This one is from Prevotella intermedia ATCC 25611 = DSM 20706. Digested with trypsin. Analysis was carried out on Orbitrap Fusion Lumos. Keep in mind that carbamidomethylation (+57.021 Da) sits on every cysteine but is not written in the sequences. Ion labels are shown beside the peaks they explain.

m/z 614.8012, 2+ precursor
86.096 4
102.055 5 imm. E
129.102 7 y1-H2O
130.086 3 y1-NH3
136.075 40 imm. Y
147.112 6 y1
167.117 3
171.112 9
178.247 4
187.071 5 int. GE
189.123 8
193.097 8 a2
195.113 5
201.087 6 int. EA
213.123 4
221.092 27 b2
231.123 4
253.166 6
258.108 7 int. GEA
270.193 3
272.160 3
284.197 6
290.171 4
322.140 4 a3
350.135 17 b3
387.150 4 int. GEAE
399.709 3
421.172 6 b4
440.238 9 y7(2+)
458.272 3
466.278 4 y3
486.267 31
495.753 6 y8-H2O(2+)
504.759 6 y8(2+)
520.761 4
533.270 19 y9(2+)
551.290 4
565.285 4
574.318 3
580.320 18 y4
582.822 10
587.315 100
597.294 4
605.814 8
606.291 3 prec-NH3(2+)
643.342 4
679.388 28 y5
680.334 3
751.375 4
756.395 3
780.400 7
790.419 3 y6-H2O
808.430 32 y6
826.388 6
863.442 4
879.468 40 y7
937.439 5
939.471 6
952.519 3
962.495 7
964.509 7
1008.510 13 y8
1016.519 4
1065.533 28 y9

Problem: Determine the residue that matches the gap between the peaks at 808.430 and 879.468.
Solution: It works out to 71.038, which fits alanine (A) (residue mass 71.037).

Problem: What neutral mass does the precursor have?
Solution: It is 1227.588 Da, since (m/z − 1.00728) × 2 gives that value.

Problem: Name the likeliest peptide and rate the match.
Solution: YGEAEVNYRK 99%